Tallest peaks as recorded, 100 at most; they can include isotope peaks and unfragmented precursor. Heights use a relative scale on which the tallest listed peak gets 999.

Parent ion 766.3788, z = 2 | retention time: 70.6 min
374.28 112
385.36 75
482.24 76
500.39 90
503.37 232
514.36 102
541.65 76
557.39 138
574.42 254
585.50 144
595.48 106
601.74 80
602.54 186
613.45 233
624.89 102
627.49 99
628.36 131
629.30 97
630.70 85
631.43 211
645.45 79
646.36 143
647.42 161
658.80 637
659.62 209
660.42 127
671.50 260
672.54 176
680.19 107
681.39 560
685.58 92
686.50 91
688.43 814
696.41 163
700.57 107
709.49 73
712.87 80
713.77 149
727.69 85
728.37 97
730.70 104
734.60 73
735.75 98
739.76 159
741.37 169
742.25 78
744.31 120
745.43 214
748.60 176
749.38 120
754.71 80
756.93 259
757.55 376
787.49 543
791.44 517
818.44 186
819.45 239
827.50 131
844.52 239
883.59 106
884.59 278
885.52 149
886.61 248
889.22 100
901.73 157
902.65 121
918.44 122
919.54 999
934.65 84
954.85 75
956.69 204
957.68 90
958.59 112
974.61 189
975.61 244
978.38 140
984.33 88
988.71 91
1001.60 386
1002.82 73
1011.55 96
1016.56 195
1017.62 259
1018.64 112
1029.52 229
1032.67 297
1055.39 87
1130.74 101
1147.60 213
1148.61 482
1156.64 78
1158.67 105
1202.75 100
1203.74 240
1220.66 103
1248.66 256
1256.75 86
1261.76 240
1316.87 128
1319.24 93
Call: [+57.0215]-GGVIM[+15.9949]DVVNAEQAR - 0.40
Neutral mass: 1530.743 Da
Explained peaks: y(3) = 374.28, y(7)-H2O^2+ = 385.36, y(4) = 503.37, y(5)-NH3 = 557.39, y(5) = 574.42, b(6)-H2O = 628.36, y(11)^2+ = 631.43, b(6) = 646.36, y(6) = 688.43, y(13)^2+ = 709.49, b(7) = 745.43, precursor-H2O^2+ = 757.55, y(7) = 787.49, b(8) = 844.52, y(8) = 886.61, b(9) = 958.59, y(9) = 1001.60, b(10)-H2O = 1011.55, b(10) = 1029.52, y(10) = 1148.61, b(11) = 1158.67, y(11) = 1261.76

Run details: The sample was sourced from Staphylococcus aureus subsp. aureus str. Newman. Recorded for this sample: strain: Newman; material: cells; medium: chemically defined medium without methionine; treatment: methionine addition after methionine deprivation; dose: 10 mM methionine; time: 60 min after methionine addition; method: Orbitrap Elite, label-free. Digest: trypsin. Dissociation method: CID. The fragment scans are low resolution (about ±0.5 m/z).